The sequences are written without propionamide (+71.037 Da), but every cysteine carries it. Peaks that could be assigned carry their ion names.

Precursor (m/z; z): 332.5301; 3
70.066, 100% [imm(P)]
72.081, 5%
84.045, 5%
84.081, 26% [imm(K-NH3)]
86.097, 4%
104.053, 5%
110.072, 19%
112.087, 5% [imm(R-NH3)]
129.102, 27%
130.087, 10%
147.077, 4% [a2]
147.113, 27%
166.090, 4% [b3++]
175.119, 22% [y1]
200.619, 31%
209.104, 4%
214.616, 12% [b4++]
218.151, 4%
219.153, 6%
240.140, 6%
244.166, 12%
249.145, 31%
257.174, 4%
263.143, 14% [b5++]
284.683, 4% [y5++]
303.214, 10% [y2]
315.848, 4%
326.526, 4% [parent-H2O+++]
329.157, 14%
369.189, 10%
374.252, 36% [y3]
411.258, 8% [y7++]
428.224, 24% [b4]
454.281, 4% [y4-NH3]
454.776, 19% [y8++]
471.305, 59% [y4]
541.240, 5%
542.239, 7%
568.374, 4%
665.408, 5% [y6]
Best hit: SSRPPPAKR
Reliability: 0.99
Modified residues: none
Calculated monoisotopic mass: 994.5672 Da
Mass error: +1.3 ppm
Share of listed intensity explained: 59%
From protein: 28S rRNA (cytosine(4447)-C(5))-methyltransferase (NOP2, P46087)
Protein positions: 790-798
Observed mass: 994.568 Da
Order taken from the database: none

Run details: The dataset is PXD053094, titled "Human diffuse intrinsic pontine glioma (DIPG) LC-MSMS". Sample from Homo sapiens. Conditions of this sample: material: anti-Flag immunoprecipitate from whole-cell lysate; extract: Flag affinity pull-down, SDS-PAGE gel bands. Protease for the digest: trypsin. How were the spectra acquired? On Q Exactive HF, using HCD.